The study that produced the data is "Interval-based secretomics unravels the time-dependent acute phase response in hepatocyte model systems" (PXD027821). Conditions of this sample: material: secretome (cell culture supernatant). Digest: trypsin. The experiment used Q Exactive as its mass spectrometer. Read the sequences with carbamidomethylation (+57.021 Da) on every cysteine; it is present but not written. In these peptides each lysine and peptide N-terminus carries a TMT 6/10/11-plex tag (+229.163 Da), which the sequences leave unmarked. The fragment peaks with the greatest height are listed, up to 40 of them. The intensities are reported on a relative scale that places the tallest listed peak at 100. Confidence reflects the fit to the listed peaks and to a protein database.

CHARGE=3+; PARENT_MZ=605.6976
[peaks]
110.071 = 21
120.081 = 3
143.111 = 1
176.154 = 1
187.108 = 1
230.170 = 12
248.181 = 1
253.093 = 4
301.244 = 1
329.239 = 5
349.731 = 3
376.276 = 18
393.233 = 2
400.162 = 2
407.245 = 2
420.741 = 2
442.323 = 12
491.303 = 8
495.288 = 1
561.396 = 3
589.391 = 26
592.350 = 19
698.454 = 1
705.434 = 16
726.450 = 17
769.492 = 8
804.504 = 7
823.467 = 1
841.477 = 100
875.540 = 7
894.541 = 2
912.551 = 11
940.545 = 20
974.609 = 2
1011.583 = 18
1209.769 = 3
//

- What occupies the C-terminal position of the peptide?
  Lysine, i.e. K.

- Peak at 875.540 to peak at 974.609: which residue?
  Difference 99.069, in line with valine (V) (residue mass 99.068).

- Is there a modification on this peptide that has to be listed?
  No, none.

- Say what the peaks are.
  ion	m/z
y1 +K	376.276
y2 +D	491.303
y3 +T	592.350
y4 +L	705.434
y5 +V	804.504
y6 +A	875.540
y7 +V	974.609
b1 +V	329.239
b2 +I	442.323
b3 +F	589.391
b4 +H	726.450
b5 +D	841.477
b6 +V	940.545
b7 +A	1011.583
b5-H2O	823.467
a1	301.244
a3	561.396
a4	698.454
a6	912.551
internal HD	253.093
internal FHD	400.162
H immonium	110.071
F immonium	120.081
cleaved tag	230.170

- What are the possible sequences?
    VIFHDVAVLTDK	very high, 99%

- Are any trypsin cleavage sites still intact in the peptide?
  The peptide contains none.